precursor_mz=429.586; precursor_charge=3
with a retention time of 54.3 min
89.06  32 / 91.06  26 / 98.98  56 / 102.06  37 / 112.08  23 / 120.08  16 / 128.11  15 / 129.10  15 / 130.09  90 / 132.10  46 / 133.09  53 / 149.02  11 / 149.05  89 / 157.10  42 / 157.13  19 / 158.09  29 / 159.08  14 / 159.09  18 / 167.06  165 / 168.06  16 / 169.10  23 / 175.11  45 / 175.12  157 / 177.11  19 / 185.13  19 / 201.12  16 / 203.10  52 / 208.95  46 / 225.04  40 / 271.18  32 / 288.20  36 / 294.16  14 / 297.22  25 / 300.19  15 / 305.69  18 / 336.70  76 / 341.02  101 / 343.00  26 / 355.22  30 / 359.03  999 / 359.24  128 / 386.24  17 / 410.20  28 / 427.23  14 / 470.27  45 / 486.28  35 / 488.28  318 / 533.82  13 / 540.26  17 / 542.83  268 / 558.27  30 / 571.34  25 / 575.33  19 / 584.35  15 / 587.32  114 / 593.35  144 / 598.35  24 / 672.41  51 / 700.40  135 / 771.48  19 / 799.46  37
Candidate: TTLRDLVEALR, probability 99%
Chemical formula: C55H99N17O18 | Theoretical neutral mass: 1285.7354 Da | Intensity explained: 39% | Cleavages seen: 9 of 10 | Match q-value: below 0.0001
Interpreted peaks: 102.06: Imm-E; 158.09: y1-NH3+; 175.11: a2+; 175.12: y1+; 203.10: b2+; 271.18: y2-NH3+; 288.20: y2+; 294.16: b5++; 359.24: y3+; 470.27: y4-H2O+; 486.28: y8++; 488.28: y4+; 533.82: y9-H2O++; 542.83: y9++; 584.35: y10-H2O++; 593.35: y10++; 672.41: a6+; 700.40: b6+; 799.46: b7+

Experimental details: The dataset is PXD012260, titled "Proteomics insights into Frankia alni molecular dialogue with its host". Source species: Frankia alni ACN14a. Recorded for this sample: strain: ACN14a. For digestion, trypsin was used. The instrument used was Q Exactive.